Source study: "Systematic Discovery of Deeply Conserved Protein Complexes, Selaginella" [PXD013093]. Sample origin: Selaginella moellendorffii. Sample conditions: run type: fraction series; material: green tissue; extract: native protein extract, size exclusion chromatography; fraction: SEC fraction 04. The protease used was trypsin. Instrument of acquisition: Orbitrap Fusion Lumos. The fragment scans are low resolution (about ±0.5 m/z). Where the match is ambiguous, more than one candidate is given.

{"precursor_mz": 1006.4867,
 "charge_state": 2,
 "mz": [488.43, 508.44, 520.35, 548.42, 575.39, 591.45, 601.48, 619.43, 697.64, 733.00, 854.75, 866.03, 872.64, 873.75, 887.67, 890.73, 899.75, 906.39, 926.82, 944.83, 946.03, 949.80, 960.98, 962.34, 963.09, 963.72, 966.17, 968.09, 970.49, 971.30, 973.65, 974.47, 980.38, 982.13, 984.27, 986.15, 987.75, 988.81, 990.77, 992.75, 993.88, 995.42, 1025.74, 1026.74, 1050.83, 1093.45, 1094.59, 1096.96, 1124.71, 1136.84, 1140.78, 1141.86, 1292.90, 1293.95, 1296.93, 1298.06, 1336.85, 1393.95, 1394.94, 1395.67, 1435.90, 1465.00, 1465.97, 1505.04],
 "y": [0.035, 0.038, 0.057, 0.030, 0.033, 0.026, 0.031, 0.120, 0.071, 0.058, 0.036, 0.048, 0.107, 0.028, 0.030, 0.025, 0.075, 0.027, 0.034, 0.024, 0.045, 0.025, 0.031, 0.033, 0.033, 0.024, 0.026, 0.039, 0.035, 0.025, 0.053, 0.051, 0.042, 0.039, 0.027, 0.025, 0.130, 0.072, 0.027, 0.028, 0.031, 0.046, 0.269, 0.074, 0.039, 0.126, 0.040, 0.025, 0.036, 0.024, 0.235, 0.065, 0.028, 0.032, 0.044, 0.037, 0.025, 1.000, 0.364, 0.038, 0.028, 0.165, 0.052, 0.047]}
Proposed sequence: VDLGYAPGVDPSFGEPTYK [0.90]
Modified residues: none | Molecular formula: C93H134N20O30 | Precursor mass error: +0.7 ppm | Share of listed intensity explained: 64% | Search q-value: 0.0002 | Order taken from the database: V1-Y5, G8-V9, P11-E15, P16-K19
Assignments: 508.44: y(4); 548.42: b(5); 601.48: b(6)-H2O; 619.43: b(6); 854.75: b(9)-H2O; 872.64: b(9); 873.75: b(9) isotope; 987.75: b(10); 988.81: b(10) isotope; 1025.74: y(9); 1026.74: y(9) isotope; 1140.78: y(10); 1141.86: y(10) isotope; 1296.93: y(12); 1298.06: y(12) isotope; 1393.95: y(13); 1394.94: y(13) isotope; 1465.00: y(14); 1465.97: y(14) isotope; 1505.04: b(15)